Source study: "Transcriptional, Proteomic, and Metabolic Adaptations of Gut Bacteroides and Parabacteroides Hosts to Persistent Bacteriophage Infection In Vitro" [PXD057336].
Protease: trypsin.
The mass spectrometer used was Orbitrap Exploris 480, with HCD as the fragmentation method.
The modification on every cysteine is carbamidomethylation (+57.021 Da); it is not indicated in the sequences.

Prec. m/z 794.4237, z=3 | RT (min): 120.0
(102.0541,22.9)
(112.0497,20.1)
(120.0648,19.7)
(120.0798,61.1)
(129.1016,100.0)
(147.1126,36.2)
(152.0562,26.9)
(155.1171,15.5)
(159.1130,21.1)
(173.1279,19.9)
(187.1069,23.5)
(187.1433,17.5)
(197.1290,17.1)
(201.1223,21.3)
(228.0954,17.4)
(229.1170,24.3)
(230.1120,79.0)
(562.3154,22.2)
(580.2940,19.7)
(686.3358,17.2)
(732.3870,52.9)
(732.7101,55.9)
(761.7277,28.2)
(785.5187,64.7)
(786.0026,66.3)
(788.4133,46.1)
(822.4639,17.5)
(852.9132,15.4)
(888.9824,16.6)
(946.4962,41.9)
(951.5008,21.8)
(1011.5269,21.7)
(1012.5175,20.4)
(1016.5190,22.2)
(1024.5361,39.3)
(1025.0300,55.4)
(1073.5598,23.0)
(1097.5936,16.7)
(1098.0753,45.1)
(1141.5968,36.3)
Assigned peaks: y1 147.1126 | y5 562.3154 | y7 822.4639 | y8 951.5008 | y15^2 888.9824 | y16^2 946.4962 | y18^2 1024.5361 | y19^2 1098.0753 | y19^3 732.3870 | y20^2 1141.5968 | b2 187.1069 | y1-18 129.1016 | a2 159.1130 | parent-18^3 788.4133 | immonium E 102.0541 | immonium F 120.0798 | y18^2 13C 1025.0300
Putative IDs:
- VSFGVDQIRDNAKEFISTLNK [90%]
Molecular formula: C105H169N29O34
Theoretical neutral mass: 2380.2387 Da
Matched intensity: 50%
Bond coverage: 9 of 20
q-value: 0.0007
Protein: Large ribosomal subunit protein uL1 (rplA, A0AAQ0RRW4)
Protein positions: 178-198
Organism: Bacteroides intestinalis
Measured neutral mass: 2380.249 Da
Residues whose order the peaks leave open: G4-V5, Q7-K13, F15-I16, S17-N20